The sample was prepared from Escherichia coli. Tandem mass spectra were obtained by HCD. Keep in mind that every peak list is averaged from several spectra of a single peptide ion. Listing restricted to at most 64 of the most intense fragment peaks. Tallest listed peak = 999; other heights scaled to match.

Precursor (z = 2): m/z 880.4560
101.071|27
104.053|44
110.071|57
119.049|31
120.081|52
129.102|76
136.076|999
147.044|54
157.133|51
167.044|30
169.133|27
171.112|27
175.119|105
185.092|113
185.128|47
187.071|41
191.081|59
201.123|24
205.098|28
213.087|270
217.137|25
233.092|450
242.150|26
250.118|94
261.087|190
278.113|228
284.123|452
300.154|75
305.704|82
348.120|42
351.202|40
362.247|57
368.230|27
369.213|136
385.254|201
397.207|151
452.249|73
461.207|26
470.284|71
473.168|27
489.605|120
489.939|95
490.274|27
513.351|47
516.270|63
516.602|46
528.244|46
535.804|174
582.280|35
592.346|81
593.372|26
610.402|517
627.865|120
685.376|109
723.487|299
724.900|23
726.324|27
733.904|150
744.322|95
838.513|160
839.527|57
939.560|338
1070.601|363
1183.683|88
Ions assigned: {"y1": 175.119, "y3": 385.254, "y4": 513.351, "y5": 610.402, "y6": 723.487, "y7": 838.513, "y8": 939.560, "y8^2": 470.284, "y9": 1070.601, "y9^2": 535.804, "y10": 1183.683, "y10^2": 592.346, "y11^2": 627.865, "y12^2": 685.376, "b2": 278.113, "y3-NH3": 368.230, "y5-NH3": 593.372, "b2-NH3": 261.087, "a2": 250.118, "internal-AL-CO": 157.133, "internal-AL": 185.128, "internal-DA": 187.071, "internal-MT-CO": 205.098, "internal-MT": 233.092, "internal-DAL": 300.154, "internal-MTD": 348.120, "internal-LMTD": 461.207, "immonium M": 104.053, "immonium Y": 136.076, "y7 M+1": 839.527}
Rank 1: YNP[Oxidation]DALMTDLPKPLR (0.99)
Theoretical neutral mass: 1758.8975 Da
Backbone bonds with an ion: 12 of 14
Taxon: Escherichia coli
Order taken from the database: Y1-N2, P13-L14